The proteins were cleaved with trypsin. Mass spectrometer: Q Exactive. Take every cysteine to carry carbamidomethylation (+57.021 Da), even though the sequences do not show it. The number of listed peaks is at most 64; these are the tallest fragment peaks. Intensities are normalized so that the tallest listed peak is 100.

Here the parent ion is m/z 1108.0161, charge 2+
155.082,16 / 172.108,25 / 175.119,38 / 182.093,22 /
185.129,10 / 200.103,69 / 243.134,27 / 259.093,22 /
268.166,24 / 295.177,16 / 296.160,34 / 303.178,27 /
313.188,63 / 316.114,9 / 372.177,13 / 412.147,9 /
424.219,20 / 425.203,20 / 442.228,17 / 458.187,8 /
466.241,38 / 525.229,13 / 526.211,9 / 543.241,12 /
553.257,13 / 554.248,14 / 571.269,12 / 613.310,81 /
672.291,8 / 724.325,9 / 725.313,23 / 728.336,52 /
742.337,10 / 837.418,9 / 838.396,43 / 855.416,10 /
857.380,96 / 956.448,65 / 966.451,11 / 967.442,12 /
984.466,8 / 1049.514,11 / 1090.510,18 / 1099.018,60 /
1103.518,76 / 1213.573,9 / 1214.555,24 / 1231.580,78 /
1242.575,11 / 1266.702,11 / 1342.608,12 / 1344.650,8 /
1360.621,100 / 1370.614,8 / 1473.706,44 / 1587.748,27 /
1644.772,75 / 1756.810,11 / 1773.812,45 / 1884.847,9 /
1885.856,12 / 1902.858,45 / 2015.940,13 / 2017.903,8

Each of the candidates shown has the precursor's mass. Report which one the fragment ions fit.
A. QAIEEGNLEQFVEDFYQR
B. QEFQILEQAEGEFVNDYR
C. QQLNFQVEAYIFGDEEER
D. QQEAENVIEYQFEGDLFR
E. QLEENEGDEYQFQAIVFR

Which one? A, QAIEEGNLEQFVEDFYQR.

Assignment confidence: secure, 99%
Annotation:
172.11 a2
175.12 y1
182.09 b2-H2O
185.13 internal AI
200.10 b2
243.13 internal IE
259.09 internal EE
295.18 b3-H2O
296.16 b3-NH3
303.18 y2
313.19 b3
316.11 internal EEG
372.18 internal IEE
424.22 b4-H2O
425.20 b4-NH3
442.23 b4
466.24 y3
553.26 b5-H2O
554.25 b5-NH3
571.27 b5
613.31 y4
724.33 b7-H2O
725.31 b7-NH3
728.34 y5
742.34 b7
837.42 b8-H2O
838.40 b8-NH3
855.42 b8
857.38 y6
956.45 y7
966.45 b9-H2O
967.44 b9-NH3
984.47 b9
1099.02 parent-H2O++
1103.52 y8
1213.57 y9-H2O
1214.56 y9-NH3
1231.58 y9
1242.58 b11-NH3
1342.61 y10-H2O
1360.62 y10
1473.71 y11
1587.75 y12
1644.77 y13
1773.81 y14
1884.85 y15-H2O
1885.86 y15-H2O isotope
1902.86 y15
2015.94 y16